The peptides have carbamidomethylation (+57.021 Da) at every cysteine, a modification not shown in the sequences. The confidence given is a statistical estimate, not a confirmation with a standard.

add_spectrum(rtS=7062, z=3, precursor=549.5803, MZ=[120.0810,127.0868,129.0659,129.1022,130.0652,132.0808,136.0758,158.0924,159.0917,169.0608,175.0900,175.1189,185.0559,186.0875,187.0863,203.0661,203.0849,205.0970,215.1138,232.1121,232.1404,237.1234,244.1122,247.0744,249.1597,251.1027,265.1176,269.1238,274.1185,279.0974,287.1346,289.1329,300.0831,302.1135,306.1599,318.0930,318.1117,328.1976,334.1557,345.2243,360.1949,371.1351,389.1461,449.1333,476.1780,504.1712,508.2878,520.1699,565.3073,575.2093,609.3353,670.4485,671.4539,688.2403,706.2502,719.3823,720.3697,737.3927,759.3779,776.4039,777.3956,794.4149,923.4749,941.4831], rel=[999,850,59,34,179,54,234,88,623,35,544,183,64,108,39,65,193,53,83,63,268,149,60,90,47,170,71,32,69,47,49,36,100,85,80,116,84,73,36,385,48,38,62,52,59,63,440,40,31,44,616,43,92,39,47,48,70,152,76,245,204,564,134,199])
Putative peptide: AMDSDWFGQTYLGR, very strong, 99%
PTMs: none | Calculated mass: 1645.7195 Da | Error: -0.3 ppm | Order not fixed by the main ion series: A1-M2, S4-D5
Identified fragments:
ion	m/z
immonium F	120.08
immonium Y	136.08
y(1)-NH3	158.09
immonium W	159.09
a(2)	175.09
y(1)	175.12
int(DS-H2O)	185.06
int(GQ)	186.09
int(DS)	203.07
b(2)	203.08
int(FG)	205.10
y(2)-NH3	215.11
y(2)	232.14
int(TY-CO)	237.12
int(MD)	247.07
int(TY)	265.12
int(GQT-H2O)	269.12
int(DW-CO)	274.12
int(GQT)	287.13
int(DSD-H2O)	300.08
int(DW)	302.11
int(WF-CO)	306.16
int(DSD)	318.09
b(3)	318.11
y(3)-NH3	328.20
int(WF)	334.16
y(3)	345.22
y(6)-H2O^2+	360.19
int(SDW-H2O)	371.14
int(SDW)	389.15
int(MDSD)	449.13
int(DSDW)	504.17
y(4)	508.29
b(5)	520.17
y(5)	609.34
b(6)-H2O	688.24
b(6)	706.25
y(6)-H2O	719.38
y(6)-NH3	720.37
y(6)	737.39
y(7)-H2O	776.40
y(7)-NH3	777.40
y(7)	794.41
y(8)-H2O	923.47
y(8)	941.48

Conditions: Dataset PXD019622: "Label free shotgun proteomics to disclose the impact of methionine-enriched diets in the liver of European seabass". The biological source of the sample is Dicentrarchus labrax. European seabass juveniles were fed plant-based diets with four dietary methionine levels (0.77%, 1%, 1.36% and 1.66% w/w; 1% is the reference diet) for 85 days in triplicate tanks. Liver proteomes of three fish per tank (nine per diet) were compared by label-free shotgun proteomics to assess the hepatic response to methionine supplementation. Recorded for this sample: material: liver; time: 85 days of feeding. Proteins were subjected to digestion with trypsin. Data were collected on Q Exactive.